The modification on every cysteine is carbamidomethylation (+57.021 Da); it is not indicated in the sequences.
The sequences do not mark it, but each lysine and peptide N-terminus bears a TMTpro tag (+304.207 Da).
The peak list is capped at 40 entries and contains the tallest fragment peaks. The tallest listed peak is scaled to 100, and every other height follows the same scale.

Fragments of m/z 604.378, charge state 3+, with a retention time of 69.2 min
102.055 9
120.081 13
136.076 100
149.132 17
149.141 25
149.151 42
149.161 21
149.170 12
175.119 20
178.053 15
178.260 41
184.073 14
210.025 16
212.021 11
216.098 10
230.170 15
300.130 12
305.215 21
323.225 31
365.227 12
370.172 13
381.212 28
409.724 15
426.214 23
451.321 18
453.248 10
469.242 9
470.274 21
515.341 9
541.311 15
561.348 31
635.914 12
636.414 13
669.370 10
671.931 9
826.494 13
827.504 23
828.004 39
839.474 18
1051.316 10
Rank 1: RLATLLGLQAPPTR
Conf.: confident
Mods: only the fixed ones | Formula: C75[13C]7H144N22[15N]2O21 | Calculated mass: 1810.1113 Da | Matched intensity: 23% | Bond coverage: 7 of 13 | Precursor neutral mass: 1810.112 Da
Peak assignments: 175.119 [y1]; 305.215 [whole tag]; 323.225 [b3^2]; 453.248 [y4-NH3]; 470.274 [y4]; 515.341 [b7^2]; 541.311 [y5]; 635.914 [b9^2]; 636.414 [b9^2+i]; 669.370 [y6]; 839.474 [y8]

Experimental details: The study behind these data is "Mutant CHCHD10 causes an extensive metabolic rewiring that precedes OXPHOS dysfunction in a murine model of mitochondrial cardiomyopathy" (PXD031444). Taxon: Mus musculus. Sample details: material: heart. Peptides were generated by digestion with trypsin. Setup: Orbitrap Fusion Lumos, HCD.